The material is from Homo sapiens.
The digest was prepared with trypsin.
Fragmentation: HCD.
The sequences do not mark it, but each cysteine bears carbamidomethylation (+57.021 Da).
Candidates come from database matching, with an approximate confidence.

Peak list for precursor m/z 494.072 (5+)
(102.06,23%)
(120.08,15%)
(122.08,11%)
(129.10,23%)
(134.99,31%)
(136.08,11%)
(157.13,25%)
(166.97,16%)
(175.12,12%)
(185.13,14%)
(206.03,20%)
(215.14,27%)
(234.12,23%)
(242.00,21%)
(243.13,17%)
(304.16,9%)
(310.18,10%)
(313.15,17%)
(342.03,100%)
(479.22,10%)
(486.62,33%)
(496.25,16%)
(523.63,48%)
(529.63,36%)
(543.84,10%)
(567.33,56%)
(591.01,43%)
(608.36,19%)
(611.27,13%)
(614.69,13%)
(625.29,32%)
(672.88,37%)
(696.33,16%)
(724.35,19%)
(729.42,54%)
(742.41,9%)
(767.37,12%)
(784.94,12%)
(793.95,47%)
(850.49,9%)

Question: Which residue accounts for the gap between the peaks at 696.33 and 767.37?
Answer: That is a gap of 71.04, so it matches alanine (A) (residue mass 71.04).

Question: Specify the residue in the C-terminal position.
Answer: Arginine (R)

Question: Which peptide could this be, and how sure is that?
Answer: [-17.0265]-QKQQEAALELEELKKKREER (confidence 99%)

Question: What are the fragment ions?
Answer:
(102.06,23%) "Imm-E"
(120.08,15%) "unknown"
(122.08,11%) "unknown"
(129.10,23%) "unknown"
(134.99,31%) "unknown"
(136.08,11%) "unknown"
(157.13,25%) "int AL-CO"
(166.97,16%) "unknown"
(175.12,12%) "y1"
(185.13,14%) "int AL"
(206.03,20%) "unknown"
(215.14,27%) "int LE-CO"
(234.12,23%) "unknown"
(242.00,21%) "unknown"
(243.13,17%) "int LE"
(304.16,9%) "y2"
(310.18,10%) "unknown"
(313.15,17%) "b5^2+"
(342.03,100%) "unknown"
(479.22,10%) "b4-NH3"
(486.62,33%) "y11^3+"
(496.25,16%) "b4"
(523.63,48%) "unknown"
(529.63,36%) "y12^3+"
(543.84,10%) "y8^2+"
(567.33,56%) "y13^3+"
(591.01,43%) "y14^3+"
(608.36,19%) "y9^2+"
(611.27,13%) "unknown"
(614.69,13%) "y15^3+"
(625.29,32%) "b5"
(672.88,37%) "y10^2+"
(696.33,16%) "b6"
(724.35,19%) "unknown"
(729.42,54%) "y11^2+"
(742.41,9%) "unknown"
(767.37,12%) "b7"
(784.94,12%) "y12-H2O^2+"
(793.95,47%) "y12^2+"
(850.49,9%) "y13^2+"